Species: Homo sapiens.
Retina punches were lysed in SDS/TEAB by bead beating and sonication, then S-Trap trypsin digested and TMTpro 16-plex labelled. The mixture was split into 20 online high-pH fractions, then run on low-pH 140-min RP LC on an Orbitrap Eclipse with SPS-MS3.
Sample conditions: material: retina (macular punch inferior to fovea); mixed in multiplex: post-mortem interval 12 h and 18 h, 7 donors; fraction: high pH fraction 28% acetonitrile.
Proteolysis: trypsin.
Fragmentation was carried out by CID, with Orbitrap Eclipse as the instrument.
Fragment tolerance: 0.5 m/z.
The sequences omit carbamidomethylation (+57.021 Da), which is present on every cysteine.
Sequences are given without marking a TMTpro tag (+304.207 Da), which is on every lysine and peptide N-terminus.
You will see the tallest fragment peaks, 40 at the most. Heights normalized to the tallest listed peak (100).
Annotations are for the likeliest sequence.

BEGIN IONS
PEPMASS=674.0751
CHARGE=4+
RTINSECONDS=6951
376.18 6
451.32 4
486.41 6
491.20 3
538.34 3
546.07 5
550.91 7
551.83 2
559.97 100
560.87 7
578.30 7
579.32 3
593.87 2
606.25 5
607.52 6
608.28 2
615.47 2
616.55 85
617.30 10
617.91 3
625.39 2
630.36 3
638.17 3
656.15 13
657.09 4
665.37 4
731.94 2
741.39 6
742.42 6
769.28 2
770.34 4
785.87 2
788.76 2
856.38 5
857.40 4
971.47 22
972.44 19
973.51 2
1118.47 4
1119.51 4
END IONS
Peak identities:
- b7++, 559.97
- b8++, 616.55
- b6, 971.47
- b3, 578.30
- b4, 741.39
- b5, 856.38
- y1, 451.32
- b7, 1118.47
- b7 iso1, 1119.51
- b5 iso1, 857.40
- y2, 538.34
- b3 iso1, 579.32
- y10++, 731.94
- y3, 625.39
Interpretation: GSEYDDFLDEFM(+15.99)EAVSSK
Conf.: high, 99%
Other possibilities: none in contention
Mods: oxidation on M12
Molecular formula: C106[13C]14H179N21[15N]4O42S
Calculated monoisotopic mass: 2692.2711 Da
Error: +0.1 ppm
Intensity explained: 66%
Bond coverage: 9 of 17
From protein: NADP-dependent malic enzyme (ME1, P48163)
Location: 218-235
Protein's organism: Homo sapiens
Measured neutral mass: 2692.271 Da